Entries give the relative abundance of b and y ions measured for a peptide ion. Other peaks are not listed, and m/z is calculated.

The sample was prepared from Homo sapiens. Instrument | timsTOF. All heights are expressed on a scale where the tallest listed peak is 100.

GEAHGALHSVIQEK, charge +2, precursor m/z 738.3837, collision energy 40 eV
1081.6000   65 "y10"
1072.5535   25 "b11"
959.4694   23 "b10"
773.3689   67 "b8"
703.3985   54 "y6"
517.2980   24 "y4"
276.1554   100 "y2"

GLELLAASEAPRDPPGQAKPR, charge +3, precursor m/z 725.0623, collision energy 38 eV
1208.6633   8 "b12"
1002.0370   19 "y19++"
937.5157   34 "y18++"
880.9738   100 "y17++"
850.4894   7 "y8"
824.4317   69 "y16++"
788.9131   43 "y15++"
755.4298   26 "b8"
753.3946   23 "y14++"
709.8786   29 "y13++"
645.3573   30 "y12++"
609.8387   41 "y11++"
597.3607   22 "b6"
526.3235   29 "b5"
425.7483   38 "y8++"
413.2395   26 "b4"
300.1554   53 "b3"

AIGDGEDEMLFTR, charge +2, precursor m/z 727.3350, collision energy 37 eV
1382.6256   5 "y12"
1269.5416   41 "y11"
1212.5201   57 "y10"
1097.4932   100 "y9"
1040.4717   15 "y8"
918.3510   4 "b9"
911.4291   26 "y7"
796.4022   35 "y6"
787.3104   5 "b8"
667.3596   30 "y5"
658.2679   32 "b7"
543.2409   33 "b6"
536.3191   74 "y4"
423.2350   72 "y3"
414.1983   24 "b5"
357.1768   39 "b4"
276.1666   12 "y2"

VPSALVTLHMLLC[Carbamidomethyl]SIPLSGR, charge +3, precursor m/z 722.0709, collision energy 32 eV
1496.8076   42 "y13"
1002.5401   40 "y9"
889.4560   65 "y8"
848.9655   59 "y15++"
818.4517   100 "b15++"
567.3501   86 "b6"
529.3093   27 "y5"
468.2816   63 "b5"
319.1725   45 "y3"

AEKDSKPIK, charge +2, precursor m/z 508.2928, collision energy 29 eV
869.4727   51 "b8"
815.4985   45 "y7"
687.4036   40 "y6"
659.3359   100 "b6"
572.3766   65 "y5"
485.3446   76 "y4"
357.2496   67 "y3"

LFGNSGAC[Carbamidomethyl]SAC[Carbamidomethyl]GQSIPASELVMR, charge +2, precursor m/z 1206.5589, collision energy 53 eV
1510.6414   12 "b15"
1287.6726   17 "y12"
1102.5925   82 "y10"
1015.5605   52 "y9"
902.4764   93 "y8"
894.3774   59 "b9"
734.3865   52 "y6"
647.3545   82 "y5"
647.3148   45 "b7"
518.3119   71 "y4"
432.2242   100 "b4"
405.2278   38 "y3"
306.1594   89 "y2"